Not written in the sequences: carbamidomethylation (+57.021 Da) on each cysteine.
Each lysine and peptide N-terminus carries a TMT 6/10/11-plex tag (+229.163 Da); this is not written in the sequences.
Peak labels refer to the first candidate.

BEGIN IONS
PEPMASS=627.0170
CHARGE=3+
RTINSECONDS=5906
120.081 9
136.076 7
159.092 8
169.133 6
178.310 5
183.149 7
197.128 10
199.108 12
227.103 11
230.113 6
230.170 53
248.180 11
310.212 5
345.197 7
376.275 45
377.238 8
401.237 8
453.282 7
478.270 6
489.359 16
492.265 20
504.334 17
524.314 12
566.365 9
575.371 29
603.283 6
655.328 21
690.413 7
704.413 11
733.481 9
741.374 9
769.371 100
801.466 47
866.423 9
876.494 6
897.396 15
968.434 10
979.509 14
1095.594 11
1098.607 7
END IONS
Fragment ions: 120.08 [immonium F], 136.08 [immonium Y], 169.13 [int(VP-28)], 197.13 [int(VP)], 199.11 [int(PE-28)], 227.10 [int(PE)], 230.17 [intact tag], 310.21 [int(PLV)], 345.20 [b1], 376.28 [y1], 401.24 [y5^2], 492.27 [b2], 504.33 [y2], 575.37 [y3], 655.33 [b3], 704.41 [y4], 741.37 [a4], 769.37 [b4], 801.47 [y5], 866.42 [b5], 979.51 [b6]
Putative peptide: DFYNPLVPEAQK
How sure: confident, 99%
Elemental formula: C82[13C]8H137N17[15N]2O24; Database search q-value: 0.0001; Source protein: Claudin-3 (Cldn3, Q9Z0G9); Residues: 145-156; Organism: Mus musculus; Residues the ladder does not order: none

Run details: Sample species: Mus musculus. Gnotobiotic mice were colonized with a bacterial consortium, a fungal consortium, both, or kept germ-free to study how gut fungi change the host proteome. Jejunal tissue was analysed with TMT 6-plex labelling, with several samples mixed in each run. Conditions of this sample: material: jejunal tissue. Enzyme: trypsin. Instrument: Orbitrap Fusion Lumos (fragmentation by HCD).